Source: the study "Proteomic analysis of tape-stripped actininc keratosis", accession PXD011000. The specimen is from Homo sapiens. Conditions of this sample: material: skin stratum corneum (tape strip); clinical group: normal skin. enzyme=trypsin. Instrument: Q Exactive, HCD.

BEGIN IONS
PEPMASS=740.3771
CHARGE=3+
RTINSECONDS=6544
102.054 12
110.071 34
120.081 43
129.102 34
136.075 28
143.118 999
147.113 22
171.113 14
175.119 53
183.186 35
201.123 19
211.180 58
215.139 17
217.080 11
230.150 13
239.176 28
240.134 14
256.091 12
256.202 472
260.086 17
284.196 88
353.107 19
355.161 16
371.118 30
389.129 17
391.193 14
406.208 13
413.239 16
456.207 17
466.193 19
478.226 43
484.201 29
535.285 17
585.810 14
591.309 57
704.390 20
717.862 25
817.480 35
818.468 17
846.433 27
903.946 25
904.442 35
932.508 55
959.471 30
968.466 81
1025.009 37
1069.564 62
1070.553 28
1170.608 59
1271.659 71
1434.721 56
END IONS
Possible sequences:
- (+57.02)-ILEDGSIYTTHDLILSSER	0.85
Formula: C96H155N25O35 | Theoretical neutral mass: 2218.1117 Da | Error: -1.0 ppm | Explained intensity: 85% | Bonds covered: 15 of 18 | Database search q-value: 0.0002 | Protein match: Desmocollin-1 (DSC1, Q08554) | Organism: Homo sapiens | Order not fixed by the main ion series: G5-I7, S17-E18
Assigned peaks: 143.118 is a1, 256.202 is a2, 284.196 is b2, 968.466 is y17^2+, 1271.659 is y11, 1069.564 is y9, 1170.608 is y10, 591.309 is y5, 1434.721 is y12, 932.508 is y8, 175.119 is y1, 478.226 is y4, 1025.009 is y18^2+, 904.442 is y16^2+ isotope, 817.480 is y7, 110.071 is Imm-H, 959.471 is y17-H2O^2+, 136.075 is Imm-Y, 846.433 is y15^2+, 717.862 is y12^2+, 903.946 is y16^2+, 704.390 is y6, 201.123 is SI internal, 535.285 is y9^2+, 260.086 is DGS internal, 389.129 is EDGS internal, 413.239 is b3, 391.193 is y3, 585.810 is y10^2+, 171.113 is b1, 102.054 is Imm-E, 217.080 is SE internal